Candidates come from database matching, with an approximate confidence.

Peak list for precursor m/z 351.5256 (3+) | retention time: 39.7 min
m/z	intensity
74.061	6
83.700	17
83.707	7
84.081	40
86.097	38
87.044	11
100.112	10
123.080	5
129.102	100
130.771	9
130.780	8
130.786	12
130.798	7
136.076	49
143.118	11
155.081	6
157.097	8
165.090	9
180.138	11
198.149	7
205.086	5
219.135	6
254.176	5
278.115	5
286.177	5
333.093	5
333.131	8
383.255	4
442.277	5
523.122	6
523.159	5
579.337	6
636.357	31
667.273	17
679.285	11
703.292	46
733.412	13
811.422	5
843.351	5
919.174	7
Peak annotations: 286.177 is y3 | 442.277 is y4 | 579.337 is y5 | 636.357 is y6 | 733.412 is y7 | 157.097 is b2 | 129.102 is a2 | 155.081 is PG internal | 86.097 is immonium L/I | 136.076 is immonium Y
Candidate: GVYPGHRPGL (secure)
Theoretical neutral mass: 1051.5563 Da; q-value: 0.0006; Protein match: Tensin-2 (TNS2, Q63HR2); Protein positions: 579-588; Measured neutral mass: 1051.555 Da; Order not fixed by the main ion series: G1-V2, P8-L10

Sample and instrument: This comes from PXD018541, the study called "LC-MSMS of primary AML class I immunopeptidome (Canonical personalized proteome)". This sample is of Homo sapiens origin. Recorded for this sample: material: leukemic blasts; clinical group: acute myeloid leukemia; extract: MHC class I peptides. These are peptides measured without any protease digest. The mass spectrometer used for acquisition was Q Exactive HF.